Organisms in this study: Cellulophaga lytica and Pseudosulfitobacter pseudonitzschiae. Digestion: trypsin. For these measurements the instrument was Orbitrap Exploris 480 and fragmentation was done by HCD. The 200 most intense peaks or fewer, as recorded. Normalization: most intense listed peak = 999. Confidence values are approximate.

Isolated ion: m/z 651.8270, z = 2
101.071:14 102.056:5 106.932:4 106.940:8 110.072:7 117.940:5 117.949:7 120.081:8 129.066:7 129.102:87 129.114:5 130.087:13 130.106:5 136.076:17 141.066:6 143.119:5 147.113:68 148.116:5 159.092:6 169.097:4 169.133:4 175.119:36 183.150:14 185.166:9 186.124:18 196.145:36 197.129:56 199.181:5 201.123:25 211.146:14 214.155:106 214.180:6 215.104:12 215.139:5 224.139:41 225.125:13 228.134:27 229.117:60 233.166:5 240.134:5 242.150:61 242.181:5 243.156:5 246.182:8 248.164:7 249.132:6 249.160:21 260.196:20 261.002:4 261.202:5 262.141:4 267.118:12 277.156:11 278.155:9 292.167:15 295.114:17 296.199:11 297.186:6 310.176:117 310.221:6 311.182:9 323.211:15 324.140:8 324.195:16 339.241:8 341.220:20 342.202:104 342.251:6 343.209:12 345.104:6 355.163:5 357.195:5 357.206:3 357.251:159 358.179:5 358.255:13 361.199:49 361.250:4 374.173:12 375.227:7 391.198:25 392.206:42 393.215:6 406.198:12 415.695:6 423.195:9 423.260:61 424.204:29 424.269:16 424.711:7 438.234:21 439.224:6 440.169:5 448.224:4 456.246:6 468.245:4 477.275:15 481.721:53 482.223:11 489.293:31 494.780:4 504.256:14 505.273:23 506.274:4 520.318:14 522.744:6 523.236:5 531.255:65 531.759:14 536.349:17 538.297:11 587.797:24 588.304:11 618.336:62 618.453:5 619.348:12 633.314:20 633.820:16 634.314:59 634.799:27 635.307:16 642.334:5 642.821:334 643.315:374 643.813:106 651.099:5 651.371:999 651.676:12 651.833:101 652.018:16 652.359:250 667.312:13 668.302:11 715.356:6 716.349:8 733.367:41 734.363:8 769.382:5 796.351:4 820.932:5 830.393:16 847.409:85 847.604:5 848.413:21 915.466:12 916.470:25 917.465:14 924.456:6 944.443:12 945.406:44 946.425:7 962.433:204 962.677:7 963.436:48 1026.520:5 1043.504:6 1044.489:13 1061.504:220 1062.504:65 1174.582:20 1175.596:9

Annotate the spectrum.
a1 at 101.071 | E immonium at 102.056 | R immonium at 129.114 | W immonium at 159.092 | y1 at 175.119 | a2 at 214.155 | VD internal at 215.104 | b2-H2O at 224.139 | b2-NH3 at 225.125 | b2 at 242.150 | b2 13C at 243.156 | b3-H2O at 323.211 | b3-NH3 at 324.195 | b3 at 341.220 | DND internal at 345.104 | y5-H2O^2 at 358.179 | y2 at 361.199 | y6-NH3^2 at 415.695 | y6^2 at 424.204 | b4-H2O at 438.234 | b4-NH3 at 439.224 | b4 at 456.246 | y7^2 at 481.721 | y7^2 13C at 482.223 | y3 at 489.293 | y8-NH3^2 at 522.744 | y8^2 at 531.255 | y8^2 13C at 531.759 | y9^2 at 587.797 | y9^2 13C at 588.304 | y4 at 618.336 | precursor-H2O^2 at 642.821 | precursor-NH3^2 at 643.315 | precursor-NH3^2 13C at 643.813 | b6-H2O at 667.312 | y5-H2O at 715.356 | y5 at 733.367 | b7-H2O at 796.351 | y6 at 847.409 | y6 13C at 848.413 | y7-NH3 at 945.406 | y7 at 962.433 | y7 13C at 963.436 | y8 at 1061.504 | y8 13C at 1062.504 | y9 at 1174.582 | y9 13C at 1175.596

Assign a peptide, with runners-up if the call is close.
- QLVDNDEKWR, probability 99%

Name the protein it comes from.
Peptidase M1 membrane alanine aminopeptidase (Celly_2536, F0RIK9, Cellulophaga lytica), residues 417 to 426.

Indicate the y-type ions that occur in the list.
y1, y2, y3, y4, y5, y6, y7, y8 and y9.

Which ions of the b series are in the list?
b2, b3 and b4.